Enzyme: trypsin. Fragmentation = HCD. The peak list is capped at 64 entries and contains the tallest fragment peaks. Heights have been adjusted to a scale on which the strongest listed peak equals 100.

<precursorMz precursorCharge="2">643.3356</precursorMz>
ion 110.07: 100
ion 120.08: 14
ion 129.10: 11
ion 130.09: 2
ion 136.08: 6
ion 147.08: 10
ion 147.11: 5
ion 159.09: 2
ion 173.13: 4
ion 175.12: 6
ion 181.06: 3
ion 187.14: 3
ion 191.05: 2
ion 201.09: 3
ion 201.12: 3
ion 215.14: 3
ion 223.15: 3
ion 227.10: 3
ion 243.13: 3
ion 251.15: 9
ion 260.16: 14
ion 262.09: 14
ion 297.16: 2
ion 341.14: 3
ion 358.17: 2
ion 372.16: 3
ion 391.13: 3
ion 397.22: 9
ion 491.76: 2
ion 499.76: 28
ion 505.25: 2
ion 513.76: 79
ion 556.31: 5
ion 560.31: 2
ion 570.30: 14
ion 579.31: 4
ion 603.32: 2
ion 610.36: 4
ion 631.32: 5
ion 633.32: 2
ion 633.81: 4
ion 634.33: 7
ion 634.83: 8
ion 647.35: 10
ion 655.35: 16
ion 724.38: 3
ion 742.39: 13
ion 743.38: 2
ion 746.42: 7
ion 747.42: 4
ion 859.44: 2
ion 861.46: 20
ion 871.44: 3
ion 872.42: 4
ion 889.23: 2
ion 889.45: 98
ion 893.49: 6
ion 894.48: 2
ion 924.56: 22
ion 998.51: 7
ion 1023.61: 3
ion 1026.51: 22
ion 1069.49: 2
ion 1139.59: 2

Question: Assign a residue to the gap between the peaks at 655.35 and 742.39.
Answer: Between the peaks lies a gap of 87.04, matching serine (S), for which the residue mass is 87.03.

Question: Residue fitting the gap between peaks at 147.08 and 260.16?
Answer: Observed 113.08, residue mass 113.08, matched to leucine or isoleucine (L/I).

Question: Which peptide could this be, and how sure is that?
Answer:
#1 RAQLADSFHLQ | 99%

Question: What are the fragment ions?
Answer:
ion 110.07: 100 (imm H)
ion 120.08: 14 (imm F)
ion 129.10: 11 (?)
ion 130.09: 2 (?)
ion 136.08: 6 (?)
ion 147.08: 10 (y1)
ion 147.11: 5 (?)
ion 159.09: 2 (?)
ion 173.13: 4 (?)
ion 175.12: 6 (?)
ion 181.06: 3 (?)
ion 187.14: 3 (?)
ion 191.05: 2 (?)
ion 201.09: 3 (?)
ion 201.12: 3 (?)
ion 215.14: 3 (?)
ion 223.15: 3 (internal HL-28)
ion 227.10: 3 (?)
ion 243.13: 3 (y2-17)
ion 251.15: 9 (internal HL)
ion 260.16: 14 (y2)
ion 262.09: 14 (?)
ion 297.16: 2 (?)
ion 341.14: 3 (?)
ion 358.17: 2 (?)
ion 372.16: 3 (internal SFH)
ion 391.13: 3 (?)
ion 397.22: 9 (y3)
ion 491.76: 2 (?)
ion 499.76: 28 (?)
ion 505.25: 2 (b9-17(2+))
ion 513.76: 79 (b9(2+))
ion 556.31: 5 (?)
ion 560.31: 2 (?)
ion 570.30: 14 (b10(2+))
ion 579.31: 4 (?)
ion 603.32: 2 (?)
ion 610.36: 4 (?)
ion 631.32: 5 (y5)
ion 633.32: 2 (?)
ion 633.81: 4 (?)
ion 634.33: 7 (p-18(2+))
ion 634.83: 8 (p-17(2+))
ion 647.35: 10 (?)
ion 655.35: 16 (b6)
ion 724.38: 3 (b7-18)
ion 742.39: 13 (b7)
ion 743.38: 2 (?)
ion 746.42: 7 (?)
ion 747.42: 4 (?)
ion 859.44: 2 (?)
ion 861.46: 20 (a8)
ion 871.44: 3 (b8-18)
ion 872.42: 4 (b8-17)
ion 889.23: 2 (?)
ion 889.45: 98 (b8)
ion 893.49: 6 (?)
ion 894.48: 2 (?)
ion 924.56: 22 (?)
ion 998.51: 7 (a9)
ion 1023.61: 3 (?)
ion 1026.51: 22 (b9)
ion 1069.49: 2 (?)
ion 1139.59: 2 (b10)

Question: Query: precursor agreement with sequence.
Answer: Compared with the calculated m/z (643.3360), the error amounts to -0.7 ppm.

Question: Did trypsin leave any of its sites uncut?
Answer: 1 skipped, after R1.